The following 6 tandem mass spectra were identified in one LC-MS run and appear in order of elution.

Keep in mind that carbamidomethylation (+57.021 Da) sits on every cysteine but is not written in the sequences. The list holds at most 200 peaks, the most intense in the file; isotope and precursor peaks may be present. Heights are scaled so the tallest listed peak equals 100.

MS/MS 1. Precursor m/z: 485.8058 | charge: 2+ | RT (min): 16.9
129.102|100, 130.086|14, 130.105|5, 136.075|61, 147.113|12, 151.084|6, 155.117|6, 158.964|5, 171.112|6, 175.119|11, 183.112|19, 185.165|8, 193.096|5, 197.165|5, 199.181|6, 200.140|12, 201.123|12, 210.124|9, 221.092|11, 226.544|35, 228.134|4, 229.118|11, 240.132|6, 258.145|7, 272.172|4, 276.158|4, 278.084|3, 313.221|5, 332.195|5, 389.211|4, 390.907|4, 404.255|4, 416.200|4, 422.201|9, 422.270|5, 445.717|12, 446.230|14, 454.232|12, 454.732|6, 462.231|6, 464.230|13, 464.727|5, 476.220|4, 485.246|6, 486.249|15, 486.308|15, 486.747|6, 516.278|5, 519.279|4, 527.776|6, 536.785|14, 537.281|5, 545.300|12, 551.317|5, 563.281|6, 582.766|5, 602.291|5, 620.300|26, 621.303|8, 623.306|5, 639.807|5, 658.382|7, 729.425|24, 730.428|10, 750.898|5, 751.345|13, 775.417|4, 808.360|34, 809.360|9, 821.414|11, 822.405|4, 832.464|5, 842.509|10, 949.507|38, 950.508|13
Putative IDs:
1. KIAIVGGNAK, 99%
Modified residues: none | Bonds covered: 8 of 9 | Precursor neutral mass: 969.597 Da
Assigned peaks:
y1: 147.113
y3: 332.195
y4: 389.211
y5: 446.230
y6: 545.300
y7: 658.382
y8: 729.425
y9: 842.509
b3: 313.221
y1-H2O: 129.102
y1-NH3: 130.086
y2-H2O: 200.140
y2-NH3: 201.123
y1-H2O iso1: 130.105
y8 iso1: 730.428

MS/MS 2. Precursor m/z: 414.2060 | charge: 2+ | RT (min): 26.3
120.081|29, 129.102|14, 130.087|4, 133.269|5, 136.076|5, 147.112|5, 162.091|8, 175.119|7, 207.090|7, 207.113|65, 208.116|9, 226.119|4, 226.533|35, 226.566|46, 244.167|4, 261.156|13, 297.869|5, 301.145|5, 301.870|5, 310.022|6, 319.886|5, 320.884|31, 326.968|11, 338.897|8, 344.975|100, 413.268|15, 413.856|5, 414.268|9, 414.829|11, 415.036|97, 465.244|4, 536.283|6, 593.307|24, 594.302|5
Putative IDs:
1. SFGAGFNK, 99%
Modified residues: none | Bonds covered: 5 of 7 | Protein match: GH16 domain-containing protein (FOMPIDRAFT_1028995, S8EDE1) | Location: 216-223 | Precursor neutral mass: 826.397 Da
Assigned peaks:
y1: 147.112
y2: 261.156
y4: 465.244
y5: 536.283
y6: 593.307
y1-H2O: 129.102
y1-NH3: 130.087
a2: 207.113
immonium F: 120.081
a2 iso1: 208.116

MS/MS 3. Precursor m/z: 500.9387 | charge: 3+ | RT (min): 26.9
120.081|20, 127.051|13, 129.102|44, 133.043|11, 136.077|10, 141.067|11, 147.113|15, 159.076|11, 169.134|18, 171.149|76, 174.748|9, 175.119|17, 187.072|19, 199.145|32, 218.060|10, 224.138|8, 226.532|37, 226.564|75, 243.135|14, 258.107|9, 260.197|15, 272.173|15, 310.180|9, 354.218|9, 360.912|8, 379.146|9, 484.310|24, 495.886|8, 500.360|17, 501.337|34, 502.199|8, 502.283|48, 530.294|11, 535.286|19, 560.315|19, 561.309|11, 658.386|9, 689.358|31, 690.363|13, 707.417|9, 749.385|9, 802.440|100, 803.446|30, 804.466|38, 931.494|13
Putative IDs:
1. ADAAIKELQQQTGK, 99%
Modified residues: none | Bonds covered: 7 of 13 | Protein match: NAD-binding protein (FOMPIDRAFT_75701, S8FDM6) | Location: 65-78 | Precursor neutral mass: 1499.794 Da
Assigned peaks:
y1: 147.113
y6: 689.358
y7: 802.440
y8: 931.494
y9 2+: 530.294
b2: 187.072
b3: 258.107
y1-H2O: 129.102
a2: 159.076
int(IKEL): 484.310
y6 iso1: 690.363
y7 iso1: 803.446

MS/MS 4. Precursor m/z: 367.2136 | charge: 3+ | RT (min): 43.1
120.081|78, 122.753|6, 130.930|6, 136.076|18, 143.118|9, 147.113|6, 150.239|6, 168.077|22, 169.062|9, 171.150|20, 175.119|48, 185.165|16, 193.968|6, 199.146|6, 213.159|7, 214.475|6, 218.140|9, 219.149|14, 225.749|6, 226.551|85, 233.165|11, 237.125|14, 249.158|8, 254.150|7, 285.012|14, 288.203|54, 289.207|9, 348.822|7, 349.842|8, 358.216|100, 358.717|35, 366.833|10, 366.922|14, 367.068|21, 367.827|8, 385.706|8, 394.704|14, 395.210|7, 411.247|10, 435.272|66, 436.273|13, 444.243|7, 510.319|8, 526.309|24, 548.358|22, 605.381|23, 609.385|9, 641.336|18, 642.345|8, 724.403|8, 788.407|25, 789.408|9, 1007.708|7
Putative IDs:
1. IVVFDHTIR, 99%
Modified residues: none | Bonds covered: 6 of 8 | Protein match: Methyltransferase (FOMPIDRAFT_1156614, S8G2A2) | Location: 106-114 | Precursor neutral mass: 1098.619 Da
Assigned peaks:
y1: 175.119
y2: 288.203
y4: 526.309
y5: 641.336
y6: 788.407
y6 2+: 394.704
y7 2+: 444.243
b2: 213.159
y6-H2O 2+: 385.706
a2: 185.165
immonium F: 120.081
y2 iso1: 289.207
y5 iso1: 642.345
y6 iso1: 789.408

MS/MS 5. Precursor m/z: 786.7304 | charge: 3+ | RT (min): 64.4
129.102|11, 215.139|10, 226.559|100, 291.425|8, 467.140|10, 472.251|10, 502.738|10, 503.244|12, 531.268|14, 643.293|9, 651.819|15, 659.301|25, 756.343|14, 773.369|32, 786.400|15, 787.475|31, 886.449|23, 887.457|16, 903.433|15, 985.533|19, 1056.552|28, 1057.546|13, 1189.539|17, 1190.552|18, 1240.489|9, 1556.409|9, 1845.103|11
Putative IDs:
1. RMQENPFTANIAVLNQGAGGNR, 90%
Modified residues: none | Bonds covered: 10 of 21 | Precursor neutral mass: 2357.169 Da
Assigned peaks:
y6: 531.268
y8: 773.369
y9: 886.449
y10: 985.533
y11: 1056.552
b5: 659.301
b6: 756.343
b7: 903.433
b8 2+: 502.738
b10: 1189.539
b11 2+: 651.819
b11-NH3 2+: 643.293
b8 2+ iso1: 503.244
y9 iso1: 887.457
y11 iso1: 1057.546
b10 iso1: 1190.552

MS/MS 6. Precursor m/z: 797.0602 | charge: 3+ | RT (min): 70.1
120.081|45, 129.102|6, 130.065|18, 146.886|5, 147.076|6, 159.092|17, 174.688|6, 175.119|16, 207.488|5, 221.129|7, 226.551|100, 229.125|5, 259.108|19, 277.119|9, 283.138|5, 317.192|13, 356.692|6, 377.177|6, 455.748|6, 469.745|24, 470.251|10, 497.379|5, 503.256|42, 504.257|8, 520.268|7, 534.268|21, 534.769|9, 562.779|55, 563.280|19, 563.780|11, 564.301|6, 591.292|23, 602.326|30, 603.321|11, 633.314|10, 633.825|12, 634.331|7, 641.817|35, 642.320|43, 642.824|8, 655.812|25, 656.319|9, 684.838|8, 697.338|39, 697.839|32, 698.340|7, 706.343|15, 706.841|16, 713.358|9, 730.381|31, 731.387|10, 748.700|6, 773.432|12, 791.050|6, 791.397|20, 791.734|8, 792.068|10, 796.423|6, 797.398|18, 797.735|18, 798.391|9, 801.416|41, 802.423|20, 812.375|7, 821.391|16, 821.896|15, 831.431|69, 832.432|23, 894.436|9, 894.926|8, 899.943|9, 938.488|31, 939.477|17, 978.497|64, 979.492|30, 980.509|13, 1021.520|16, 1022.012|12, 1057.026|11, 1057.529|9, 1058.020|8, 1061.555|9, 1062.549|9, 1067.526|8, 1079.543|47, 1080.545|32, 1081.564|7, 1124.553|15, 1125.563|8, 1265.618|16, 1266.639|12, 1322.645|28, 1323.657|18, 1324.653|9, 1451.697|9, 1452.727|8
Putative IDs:
1. [+42.0106]-SFASRPLHEGWTFTQVGEAAR, 99%
Modified residues: acetylation on the N-terminus | Bonds covered: 15 of 20 | Protein match: Beta-mannosidase B (FOMPIDRAFT_49536, S8EJV5) | Location: 2-22 | Precursor neutral mass: 2388.159 Da
Assigned peaks:
y1: 175.119
y3: 317.192
y5: 503.256
y6: 602.326
y7: 730.381
y8: 831.431
y9: 978.497
y10: 1079.543
y11: 1265.618
y11 2+: 633.314
y12: 1322.645
y13: 1451.697
y16 2+: 899.943
y18 2+: 1021.520
y19 2+: 1057.026
b2: 277.119
b5: 591.292
b7: 801.416
b8: 938.488
b8 2+: 469.745
b9: 1067.526
b9 2+: 534.268
b10: 1124.553
b10 2+: 562.779
b11 2+: 655.812
b12 2+: 706.343
b15 2+: 894.436
y2-NH3: 229.125
y7-NH3: 713.358
y7-H2O 2+: 356.692
y10-H2O: 1061.555
b2-H2O: 259.108
b12-H2O 2+: 697.338
b14-H2O 2+: 821.391
a7: 773.432
precursor-H2O 3+: 791.050
precursor-NH3 3+: 791.397
immonium F: 120.081
immonium W: 159.092
b8 2+ iso1: 470.251
y5 iso1: 504.257
b9 2+ iso1: 534.769
b10 2+ iso1: 563.280
b10 2+ iso2: 563.780
b11 2+ iso1: 656.319
b12-H2O 2+ iso1: 697.839
b12-H2O 2+ iso2: 698.340
b12 2+ iso1: 706.841
y7 iso1: 731.387
precursor-NH3 3+ iso1: 791.734
precursor-NH3 3+ iso2: 792.068
b7 iso1: 802.423
b14-H2O 2+ iso1: 821.896
y8 iso1: 832.432
y19 2+ iso1: 1057.529
y10-H2O iso1: 1062.549
y10 iso1: 1080.545
b10 iso1: 1125.563
y12 iso1: 1323.657
y12 iso2: 1324.653

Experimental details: Biological source: Fomitopsis pinicola. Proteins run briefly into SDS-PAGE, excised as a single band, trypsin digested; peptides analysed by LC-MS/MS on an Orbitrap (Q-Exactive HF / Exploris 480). Enzyme used for proteolysis: trypsin. Measurements were performed with Orbitrap Exploris 480 as the instrument.